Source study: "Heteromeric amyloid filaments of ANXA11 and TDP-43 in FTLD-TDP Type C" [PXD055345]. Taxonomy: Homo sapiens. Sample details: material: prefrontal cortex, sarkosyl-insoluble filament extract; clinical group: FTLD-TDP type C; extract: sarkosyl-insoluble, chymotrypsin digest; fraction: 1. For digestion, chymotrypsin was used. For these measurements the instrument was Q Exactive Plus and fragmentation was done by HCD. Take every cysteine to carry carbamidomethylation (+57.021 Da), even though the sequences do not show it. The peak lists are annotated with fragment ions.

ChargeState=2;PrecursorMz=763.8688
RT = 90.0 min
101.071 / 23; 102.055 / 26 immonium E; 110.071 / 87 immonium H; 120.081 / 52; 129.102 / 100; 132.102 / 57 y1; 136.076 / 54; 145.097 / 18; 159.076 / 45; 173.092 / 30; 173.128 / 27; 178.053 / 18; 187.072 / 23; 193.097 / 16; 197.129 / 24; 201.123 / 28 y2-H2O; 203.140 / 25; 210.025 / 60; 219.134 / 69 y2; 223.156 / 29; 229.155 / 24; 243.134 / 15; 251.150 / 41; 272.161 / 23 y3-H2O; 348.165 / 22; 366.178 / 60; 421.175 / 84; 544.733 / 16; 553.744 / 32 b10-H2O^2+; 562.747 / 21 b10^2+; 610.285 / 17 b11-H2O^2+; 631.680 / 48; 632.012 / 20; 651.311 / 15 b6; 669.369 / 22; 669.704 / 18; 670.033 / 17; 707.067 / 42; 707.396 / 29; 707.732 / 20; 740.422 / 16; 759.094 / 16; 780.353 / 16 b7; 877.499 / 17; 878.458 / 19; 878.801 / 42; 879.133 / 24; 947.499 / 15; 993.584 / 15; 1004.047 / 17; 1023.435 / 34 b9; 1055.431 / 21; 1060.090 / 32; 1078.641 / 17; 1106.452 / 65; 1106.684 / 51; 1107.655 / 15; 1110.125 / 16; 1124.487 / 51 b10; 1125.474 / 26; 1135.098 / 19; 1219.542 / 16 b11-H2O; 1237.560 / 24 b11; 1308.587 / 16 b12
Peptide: [+42.0106]-ATEGLHENETLASL
Certainty: 0.99
PTMs: acetylation on the N-terminus
Elemental formula: C64H103N17O26
Theoretical neutral mass: 1525.7260 Da
Error: -1.9 ppm
Explained intensity: 27%
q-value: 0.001
Protein: Guanine nucleotide-binding protein subunit beta-5 (GNB5, O14775)
Position in protein: 44-57
Taxon: Homo sapiens
Precursor neutral mass: 1525.723 Da